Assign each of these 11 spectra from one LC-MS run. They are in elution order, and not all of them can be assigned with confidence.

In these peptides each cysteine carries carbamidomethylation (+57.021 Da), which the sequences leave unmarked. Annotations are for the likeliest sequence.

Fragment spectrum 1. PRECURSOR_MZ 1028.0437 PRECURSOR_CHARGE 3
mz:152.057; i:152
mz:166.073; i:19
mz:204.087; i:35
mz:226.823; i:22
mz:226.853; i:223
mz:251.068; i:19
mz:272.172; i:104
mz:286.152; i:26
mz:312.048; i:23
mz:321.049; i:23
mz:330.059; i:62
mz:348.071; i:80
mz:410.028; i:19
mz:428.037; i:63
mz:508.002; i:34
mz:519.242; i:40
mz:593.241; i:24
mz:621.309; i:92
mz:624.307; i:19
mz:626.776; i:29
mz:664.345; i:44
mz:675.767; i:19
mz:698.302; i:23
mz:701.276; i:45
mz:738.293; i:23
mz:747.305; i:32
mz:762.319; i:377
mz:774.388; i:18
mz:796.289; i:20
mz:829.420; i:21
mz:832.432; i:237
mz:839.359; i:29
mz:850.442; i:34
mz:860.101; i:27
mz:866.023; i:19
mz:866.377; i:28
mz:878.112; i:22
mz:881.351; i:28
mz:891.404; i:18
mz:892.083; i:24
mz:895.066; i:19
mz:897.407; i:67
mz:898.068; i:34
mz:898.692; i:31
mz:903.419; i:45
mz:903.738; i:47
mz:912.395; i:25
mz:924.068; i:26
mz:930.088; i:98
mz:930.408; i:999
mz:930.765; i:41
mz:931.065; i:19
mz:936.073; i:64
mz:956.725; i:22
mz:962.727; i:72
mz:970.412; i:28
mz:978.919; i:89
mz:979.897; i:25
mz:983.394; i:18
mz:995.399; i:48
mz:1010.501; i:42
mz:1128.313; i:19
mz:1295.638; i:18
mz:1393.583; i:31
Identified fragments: nothing assigned
Matches: unknown

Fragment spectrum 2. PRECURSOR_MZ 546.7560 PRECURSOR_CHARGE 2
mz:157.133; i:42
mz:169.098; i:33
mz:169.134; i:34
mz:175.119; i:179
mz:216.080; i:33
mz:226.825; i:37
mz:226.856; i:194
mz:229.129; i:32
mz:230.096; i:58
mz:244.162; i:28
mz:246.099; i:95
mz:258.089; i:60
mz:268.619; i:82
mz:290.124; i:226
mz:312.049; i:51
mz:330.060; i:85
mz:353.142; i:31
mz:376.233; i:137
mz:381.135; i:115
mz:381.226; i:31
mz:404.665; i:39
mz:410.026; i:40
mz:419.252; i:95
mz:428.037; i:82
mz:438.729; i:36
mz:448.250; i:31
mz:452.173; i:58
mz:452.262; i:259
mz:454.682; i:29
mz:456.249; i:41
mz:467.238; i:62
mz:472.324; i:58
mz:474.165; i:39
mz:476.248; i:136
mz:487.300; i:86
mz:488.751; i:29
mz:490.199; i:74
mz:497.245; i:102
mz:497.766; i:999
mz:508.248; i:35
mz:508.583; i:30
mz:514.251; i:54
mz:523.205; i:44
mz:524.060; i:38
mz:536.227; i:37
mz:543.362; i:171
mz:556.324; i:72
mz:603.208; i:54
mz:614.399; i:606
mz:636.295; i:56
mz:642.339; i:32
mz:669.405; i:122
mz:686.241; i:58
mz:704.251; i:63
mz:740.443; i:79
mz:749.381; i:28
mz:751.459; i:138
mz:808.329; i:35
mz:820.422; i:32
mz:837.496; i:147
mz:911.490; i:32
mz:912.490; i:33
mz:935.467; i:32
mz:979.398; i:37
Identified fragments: 175.119 y1 +R | 472.324 y4 +IIA | 543.362 y5 +A | 614.399 y6 +A | 751.459 y7 +H | 376.233 y7^2 | 911.490 y8 +C | 456.249 y8^2 | 229.129 y2-17 | 381.135 b3-98 | 452.173 b4-98 | 523.205 b5-98 | 636.295 b6-98 | 749.381 b7-98 | 820.422 b8-98 | 497.766 precursor-98^2 | 912.490 y8 13C
Matches:
  T(ph)CHAAIIAR | 99%
Modifications: phosphorylation on T1
Calculated mass: 1091.4947 Da
Source protein: Phosphoenolpyruvate synthase (ppsA, P23538)
Taxon: Escherichia coli

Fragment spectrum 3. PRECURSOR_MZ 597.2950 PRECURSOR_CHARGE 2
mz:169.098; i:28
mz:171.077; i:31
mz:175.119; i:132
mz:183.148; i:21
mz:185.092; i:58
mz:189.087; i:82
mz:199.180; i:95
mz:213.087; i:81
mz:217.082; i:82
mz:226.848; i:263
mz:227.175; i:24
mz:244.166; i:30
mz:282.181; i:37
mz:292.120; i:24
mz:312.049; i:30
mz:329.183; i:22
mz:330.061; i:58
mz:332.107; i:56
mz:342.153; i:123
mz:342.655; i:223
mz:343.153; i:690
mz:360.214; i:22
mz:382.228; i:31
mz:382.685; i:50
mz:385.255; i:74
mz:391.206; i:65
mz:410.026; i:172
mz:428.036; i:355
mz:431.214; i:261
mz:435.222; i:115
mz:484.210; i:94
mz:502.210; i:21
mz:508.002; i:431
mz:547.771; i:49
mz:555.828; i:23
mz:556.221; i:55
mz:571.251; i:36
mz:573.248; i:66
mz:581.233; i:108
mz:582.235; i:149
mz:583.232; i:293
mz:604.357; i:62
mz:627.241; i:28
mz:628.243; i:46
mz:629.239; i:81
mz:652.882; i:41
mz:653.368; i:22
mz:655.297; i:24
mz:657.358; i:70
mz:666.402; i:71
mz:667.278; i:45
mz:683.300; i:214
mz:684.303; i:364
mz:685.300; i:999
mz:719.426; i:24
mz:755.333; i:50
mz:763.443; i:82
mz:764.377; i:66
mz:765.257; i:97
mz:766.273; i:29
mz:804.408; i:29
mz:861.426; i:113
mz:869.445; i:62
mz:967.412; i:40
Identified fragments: nothing assigned
Matches: unknown

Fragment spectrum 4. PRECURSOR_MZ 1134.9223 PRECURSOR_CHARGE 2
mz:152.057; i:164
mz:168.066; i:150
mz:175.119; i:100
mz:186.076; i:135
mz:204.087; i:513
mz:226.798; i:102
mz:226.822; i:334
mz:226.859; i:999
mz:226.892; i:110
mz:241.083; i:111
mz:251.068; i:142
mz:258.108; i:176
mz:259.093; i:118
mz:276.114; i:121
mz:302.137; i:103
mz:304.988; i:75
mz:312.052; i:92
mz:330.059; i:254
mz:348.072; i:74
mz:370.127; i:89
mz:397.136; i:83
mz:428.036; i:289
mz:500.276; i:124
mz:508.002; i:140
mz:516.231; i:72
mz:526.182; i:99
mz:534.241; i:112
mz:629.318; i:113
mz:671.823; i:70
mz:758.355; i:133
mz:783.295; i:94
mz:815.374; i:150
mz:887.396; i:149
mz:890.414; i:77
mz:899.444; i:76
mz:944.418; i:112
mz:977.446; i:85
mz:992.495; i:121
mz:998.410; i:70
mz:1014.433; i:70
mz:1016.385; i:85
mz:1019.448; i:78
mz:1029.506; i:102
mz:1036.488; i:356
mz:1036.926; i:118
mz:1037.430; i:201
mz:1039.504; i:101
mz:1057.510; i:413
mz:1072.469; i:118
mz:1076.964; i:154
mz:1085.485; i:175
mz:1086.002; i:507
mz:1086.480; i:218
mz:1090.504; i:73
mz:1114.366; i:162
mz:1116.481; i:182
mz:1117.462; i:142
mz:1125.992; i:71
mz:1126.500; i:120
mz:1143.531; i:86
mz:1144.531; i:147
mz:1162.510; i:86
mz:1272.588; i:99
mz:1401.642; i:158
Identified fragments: nothing assigned
Matches: unidentified

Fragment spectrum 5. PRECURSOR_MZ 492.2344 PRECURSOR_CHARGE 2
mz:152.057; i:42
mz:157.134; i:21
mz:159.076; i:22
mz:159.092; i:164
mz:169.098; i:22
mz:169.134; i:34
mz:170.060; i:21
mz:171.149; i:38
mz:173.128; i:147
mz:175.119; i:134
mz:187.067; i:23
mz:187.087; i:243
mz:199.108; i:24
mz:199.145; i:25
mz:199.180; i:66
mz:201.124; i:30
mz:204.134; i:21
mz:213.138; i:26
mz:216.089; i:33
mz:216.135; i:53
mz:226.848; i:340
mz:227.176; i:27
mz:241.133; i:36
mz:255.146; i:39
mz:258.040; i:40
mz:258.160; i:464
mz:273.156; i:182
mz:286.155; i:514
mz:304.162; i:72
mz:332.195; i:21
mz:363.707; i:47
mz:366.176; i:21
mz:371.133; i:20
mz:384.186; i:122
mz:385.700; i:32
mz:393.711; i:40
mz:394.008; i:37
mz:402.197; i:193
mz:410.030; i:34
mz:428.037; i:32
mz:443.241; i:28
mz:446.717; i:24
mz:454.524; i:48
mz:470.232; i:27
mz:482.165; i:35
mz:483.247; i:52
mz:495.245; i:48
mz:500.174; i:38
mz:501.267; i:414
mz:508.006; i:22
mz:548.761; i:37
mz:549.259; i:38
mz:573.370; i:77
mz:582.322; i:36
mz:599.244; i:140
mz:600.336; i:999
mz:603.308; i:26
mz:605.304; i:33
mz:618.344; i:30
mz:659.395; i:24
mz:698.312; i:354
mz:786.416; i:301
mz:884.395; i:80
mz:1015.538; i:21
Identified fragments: 371.133 y3 +GS(ph)K | 500.174 y4 +E | 599.244 y5 +V | 698.312 y6 +V | 884.395 y7 +W | 286.155 b2 +VW | 216.135 y2-98 | 273.156 y3-98 | 402.197 y4-98 | 482.165 y4-18 | 501.267 y5-98 | 600.336 y6-98 | 786.416 y7-98 | 393.711 y7-98^2 | 258.160 a2 | 443.241 precursor-98^2 | 171.149 int. VV-28 | 199.145 int. VV | 159.092 immonium W
Matches:
  VWVVEGS(ph)K | 99%
Modifications: phosphorylation on S7
Calculated mass: 982.4525 Da
Source protein: Large ribosomal subunit protein bL19 (rplS, P0A7K8)
Taxon: Escherichia coli

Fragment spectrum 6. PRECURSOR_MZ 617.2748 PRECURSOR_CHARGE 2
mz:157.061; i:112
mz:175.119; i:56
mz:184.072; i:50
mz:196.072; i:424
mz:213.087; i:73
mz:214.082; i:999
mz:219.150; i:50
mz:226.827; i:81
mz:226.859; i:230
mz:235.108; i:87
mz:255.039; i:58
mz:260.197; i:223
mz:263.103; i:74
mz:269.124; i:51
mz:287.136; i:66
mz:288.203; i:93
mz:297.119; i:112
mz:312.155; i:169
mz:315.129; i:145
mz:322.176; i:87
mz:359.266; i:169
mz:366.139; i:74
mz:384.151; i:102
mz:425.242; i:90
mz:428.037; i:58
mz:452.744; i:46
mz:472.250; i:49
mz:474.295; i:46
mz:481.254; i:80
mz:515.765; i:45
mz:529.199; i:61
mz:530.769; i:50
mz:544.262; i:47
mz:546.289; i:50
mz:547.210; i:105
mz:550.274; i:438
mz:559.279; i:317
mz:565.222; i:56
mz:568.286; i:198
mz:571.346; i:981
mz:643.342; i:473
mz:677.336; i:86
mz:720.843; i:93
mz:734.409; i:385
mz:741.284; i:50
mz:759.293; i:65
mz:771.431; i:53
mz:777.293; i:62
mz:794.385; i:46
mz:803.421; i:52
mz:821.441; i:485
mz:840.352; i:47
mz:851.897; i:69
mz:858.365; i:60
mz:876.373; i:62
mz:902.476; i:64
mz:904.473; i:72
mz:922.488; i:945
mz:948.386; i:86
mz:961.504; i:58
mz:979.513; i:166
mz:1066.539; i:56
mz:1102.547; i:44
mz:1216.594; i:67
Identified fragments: 260.197 y2 +LK | 359.266 y3 +V | 474.295 y4 +D | 571.346 y5 +P | 734.409 y6 +Y | 821.441 y7 +S | 922.488 y8 +T | 979.513 y9 +G | 1066.539 y10 +S | 255.039 b2 +S(ph)S | 803.421 y7-18 | 904.473 y8-18 | 452.744 y8-18^2 | 961.504 y9-18 | 481.254 y9-18^2 | 157.061 b2-98 | 214.082 b3-98 | 315.129 b4-98 | 565.222 b6-98 | 876.373 b9-98 | 568.286 precursor-98^2 | 213.087 int. PD | 312.155 int. PDV | 425.242 int. PDVL
Matches:
  S(ph)SGTSYPDVLK | 80%
  SS(ph)GTSYPDVLK | 20%
Too few site-determining ions to place the modification firmly.
Source protein: Serine protease 1 (PRSS1, P00760)
Taxon: Bos taurus

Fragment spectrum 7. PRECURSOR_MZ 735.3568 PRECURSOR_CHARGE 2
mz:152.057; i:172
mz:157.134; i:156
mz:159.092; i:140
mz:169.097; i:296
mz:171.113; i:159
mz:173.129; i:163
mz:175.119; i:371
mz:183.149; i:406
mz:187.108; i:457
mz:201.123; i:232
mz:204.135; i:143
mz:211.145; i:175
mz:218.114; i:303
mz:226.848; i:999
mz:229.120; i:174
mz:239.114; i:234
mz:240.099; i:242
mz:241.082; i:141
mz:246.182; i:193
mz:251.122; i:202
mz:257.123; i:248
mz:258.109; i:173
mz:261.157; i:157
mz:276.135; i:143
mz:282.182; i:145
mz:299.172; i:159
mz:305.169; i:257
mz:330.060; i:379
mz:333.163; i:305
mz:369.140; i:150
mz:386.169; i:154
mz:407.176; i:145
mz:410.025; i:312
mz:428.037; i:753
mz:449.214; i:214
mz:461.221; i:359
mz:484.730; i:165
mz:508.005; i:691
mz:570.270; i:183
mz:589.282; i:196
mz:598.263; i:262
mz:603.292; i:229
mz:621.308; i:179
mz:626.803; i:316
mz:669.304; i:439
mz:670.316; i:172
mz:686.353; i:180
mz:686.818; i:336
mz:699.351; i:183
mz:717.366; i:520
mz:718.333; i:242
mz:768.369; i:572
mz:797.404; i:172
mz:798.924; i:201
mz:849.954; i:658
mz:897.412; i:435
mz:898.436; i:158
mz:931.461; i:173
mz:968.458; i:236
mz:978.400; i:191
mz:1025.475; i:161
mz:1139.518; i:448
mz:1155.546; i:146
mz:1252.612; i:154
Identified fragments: nothing assigned
Matches: unknown

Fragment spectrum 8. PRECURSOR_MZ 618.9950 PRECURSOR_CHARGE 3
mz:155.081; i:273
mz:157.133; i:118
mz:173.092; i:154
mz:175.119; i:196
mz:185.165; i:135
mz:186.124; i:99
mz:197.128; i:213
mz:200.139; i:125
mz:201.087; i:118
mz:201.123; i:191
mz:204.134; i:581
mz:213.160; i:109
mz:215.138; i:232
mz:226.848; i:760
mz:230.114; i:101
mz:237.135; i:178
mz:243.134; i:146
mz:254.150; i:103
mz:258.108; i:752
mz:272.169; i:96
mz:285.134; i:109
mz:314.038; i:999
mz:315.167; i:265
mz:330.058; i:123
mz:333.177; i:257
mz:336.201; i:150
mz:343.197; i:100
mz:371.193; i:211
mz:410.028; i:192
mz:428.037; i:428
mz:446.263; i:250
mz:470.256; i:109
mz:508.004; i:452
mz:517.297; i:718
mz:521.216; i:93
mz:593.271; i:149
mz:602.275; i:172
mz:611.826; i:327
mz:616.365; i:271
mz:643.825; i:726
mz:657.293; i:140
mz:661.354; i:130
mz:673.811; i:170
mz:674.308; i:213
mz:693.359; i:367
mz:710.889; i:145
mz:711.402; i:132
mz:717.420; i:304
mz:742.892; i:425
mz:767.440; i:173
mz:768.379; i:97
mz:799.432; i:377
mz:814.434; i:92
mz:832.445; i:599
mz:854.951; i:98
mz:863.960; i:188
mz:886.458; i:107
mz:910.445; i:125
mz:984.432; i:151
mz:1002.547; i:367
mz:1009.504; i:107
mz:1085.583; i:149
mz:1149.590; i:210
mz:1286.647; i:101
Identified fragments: 204.134 y2 +GK | 333.177 y3 +E | 446.263 y4 +L | 517.297 y5 +A | 616.365 y6 +V | 717.420 y7 +T | 832.445 y8 +D | 1002.547 y10 +GI | 1149.590 y11 +M(ox) | 1286.647 y12 +H | 643.825 y12^2 | 693.359 y13^2 +V | 742.892 y14^2 +V | 799.432 y15^2 +I | 863.960 y16^2 +E | 258.108 b3 +GAE | 371.193 b4 +I | 470.256 b5 +V | 910.445 b9 | 186.124 y2-18 | 315.167 y3-18 | 814.434 y8-18 | 1085.583 y11-64 | 611.826 y12-64^2 | 710.889 y14-64^2 | 767.440 y15-64^2 | 854.951 y16-18^2 | 230.114 a3 | 343.197 a4 | 173.092 int. AE-28 | 185.165 int. IV-28 | 201.087 int. AE | 201.123 int. TV | 213.160 int. IV | 215.138 int. EI-28 | 237.135 int. VH | 243.134 int. EI | 336.201 int. VVH
Matches:
  GAEIVVHM(ox)GIDTVALEGK | 99%
Modifications: oxidation on M8
Calculated mass: 1853.9557 Da
Source protein: PTS system N-acetylglucosamine-specific EIICBA component (nagE, P09323)
Taxon: Escherichia coli

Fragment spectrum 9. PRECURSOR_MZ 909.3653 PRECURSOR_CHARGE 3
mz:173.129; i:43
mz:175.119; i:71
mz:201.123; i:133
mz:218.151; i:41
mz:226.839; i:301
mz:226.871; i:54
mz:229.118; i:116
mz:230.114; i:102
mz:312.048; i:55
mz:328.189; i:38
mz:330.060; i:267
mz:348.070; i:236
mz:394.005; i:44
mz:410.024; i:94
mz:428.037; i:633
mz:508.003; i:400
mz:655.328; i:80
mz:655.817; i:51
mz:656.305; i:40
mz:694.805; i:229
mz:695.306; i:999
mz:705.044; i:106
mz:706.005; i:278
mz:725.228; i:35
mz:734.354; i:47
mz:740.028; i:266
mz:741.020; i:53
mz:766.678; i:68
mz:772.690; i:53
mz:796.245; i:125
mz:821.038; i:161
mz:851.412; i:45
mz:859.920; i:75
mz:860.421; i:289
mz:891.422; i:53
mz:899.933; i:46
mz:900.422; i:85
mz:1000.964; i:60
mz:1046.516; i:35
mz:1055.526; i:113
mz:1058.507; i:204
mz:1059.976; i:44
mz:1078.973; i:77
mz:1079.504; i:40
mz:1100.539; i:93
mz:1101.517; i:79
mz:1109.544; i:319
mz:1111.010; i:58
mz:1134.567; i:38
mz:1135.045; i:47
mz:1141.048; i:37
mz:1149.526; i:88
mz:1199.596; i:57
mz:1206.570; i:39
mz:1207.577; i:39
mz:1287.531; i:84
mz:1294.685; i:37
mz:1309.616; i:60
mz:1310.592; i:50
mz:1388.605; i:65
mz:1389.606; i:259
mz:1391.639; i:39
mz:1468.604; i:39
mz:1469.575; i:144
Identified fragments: nothing assigned
Matches: unidentified

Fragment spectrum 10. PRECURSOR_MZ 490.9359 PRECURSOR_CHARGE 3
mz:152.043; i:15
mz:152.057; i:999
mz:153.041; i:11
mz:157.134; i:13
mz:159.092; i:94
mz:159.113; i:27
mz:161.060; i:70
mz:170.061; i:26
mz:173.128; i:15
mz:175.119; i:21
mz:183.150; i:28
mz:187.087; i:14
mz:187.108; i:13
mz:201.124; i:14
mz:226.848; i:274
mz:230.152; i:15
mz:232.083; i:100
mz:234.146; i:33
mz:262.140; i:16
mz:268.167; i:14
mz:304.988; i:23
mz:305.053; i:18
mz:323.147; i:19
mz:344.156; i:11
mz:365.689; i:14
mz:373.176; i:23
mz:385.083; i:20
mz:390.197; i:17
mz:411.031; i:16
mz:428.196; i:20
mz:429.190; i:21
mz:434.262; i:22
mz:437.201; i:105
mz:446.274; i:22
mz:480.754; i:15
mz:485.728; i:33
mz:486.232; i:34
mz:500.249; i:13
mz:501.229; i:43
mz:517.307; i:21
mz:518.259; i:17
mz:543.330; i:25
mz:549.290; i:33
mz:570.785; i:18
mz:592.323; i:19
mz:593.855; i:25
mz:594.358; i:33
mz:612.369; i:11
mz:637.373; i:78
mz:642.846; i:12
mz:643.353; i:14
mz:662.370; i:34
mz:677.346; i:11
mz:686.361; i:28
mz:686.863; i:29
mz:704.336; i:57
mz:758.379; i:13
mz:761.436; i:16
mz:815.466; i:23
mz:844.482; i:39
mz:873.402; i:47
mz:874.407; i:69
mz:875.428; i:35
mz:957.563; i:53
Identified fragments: 234.146 y2 +SK | 434.262 y4 +SL | 549.290 y5 +D | 662.370 y6 +L | 761.436 y7 +V | 592.323 y10^2 +KLT(ph) | 642.846 y11^2 +T | 686.361 y12^2 +S | 187.108 b2 +VS | 844.482 y8-98 | 957.563 y9-98 | 543.330 y10-98^2 | 593.855 y11-98^2 | 637.373 y12-98^2 | 612.369 b6-98 | 159.113 a2 | 594.358 y11-98^2 13C | 643.353 y11^2 13C | 686.863 y12^2 13C
Matches:
  VSTKLT(ph)VLDSLSK | 90%
Modifications: phosphorylation on T6
Calculated mass: 1469.7742 Da
Source protein: Phosphoglycerate kinase (pgk, Q8XD03)
Taxon: Escherichia coli
Likely also present: GHQHANLDPLGLWQQDK/4 at m/z 490.00, with 262.140 y2 | 323.147 b3 | 390.197 y3 | 518.259 y4 | 704.336 y5 | 873.402 b8

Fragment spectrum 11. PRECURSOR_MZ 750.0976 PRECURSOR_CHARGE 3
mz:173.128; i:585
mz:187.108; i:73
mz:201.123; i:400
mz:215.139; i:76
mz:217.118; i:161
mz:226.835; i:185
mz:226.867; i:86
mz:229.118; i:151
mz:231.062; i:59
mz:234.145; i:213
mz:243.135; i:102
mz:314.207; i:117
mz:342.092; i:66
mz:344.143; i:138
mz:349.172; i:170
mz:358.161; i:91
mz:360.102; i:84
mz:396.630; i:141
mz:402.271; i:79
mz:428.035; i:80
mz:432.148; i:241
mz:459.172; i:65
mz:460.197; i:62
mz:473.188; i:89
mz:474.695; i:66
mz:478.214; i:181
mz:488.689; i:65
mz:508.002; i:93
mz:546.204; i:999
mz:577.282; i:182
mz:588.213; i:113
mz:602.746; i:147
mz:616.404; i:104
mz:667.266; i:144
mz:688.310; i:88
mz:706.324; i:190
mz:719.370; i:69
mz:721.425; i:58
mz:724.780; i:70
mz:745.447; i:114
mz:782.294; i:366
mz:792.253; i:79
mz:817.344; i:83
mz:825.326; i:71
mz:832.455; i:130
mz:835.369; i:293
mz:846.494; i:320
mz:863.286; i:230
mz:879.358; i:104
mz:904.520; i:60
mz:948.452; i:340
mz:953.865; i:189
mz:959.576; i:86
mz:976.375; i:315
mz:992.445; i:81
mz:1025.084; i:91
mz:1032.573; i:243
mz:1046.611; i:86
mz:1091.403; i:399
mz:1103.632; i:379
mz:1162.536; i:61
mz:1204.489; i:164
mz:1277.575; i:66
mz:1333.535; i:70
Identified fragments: nothing assigned
Matches: no confident match

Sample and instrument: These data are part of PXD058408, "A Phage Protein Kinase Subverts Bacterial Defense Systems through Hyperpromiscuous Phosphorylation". The material is from Escherichia coli. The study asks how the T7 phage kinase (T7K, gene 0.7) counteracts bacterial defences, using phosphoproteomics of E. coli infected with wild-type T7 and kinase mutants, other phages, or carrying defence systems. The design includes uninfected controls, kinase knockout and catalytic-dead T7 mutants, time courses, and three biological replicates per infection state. Conditions of this sample: material: cells. Proteolysis was carried out with trypsin. The fragments were produced by HCD.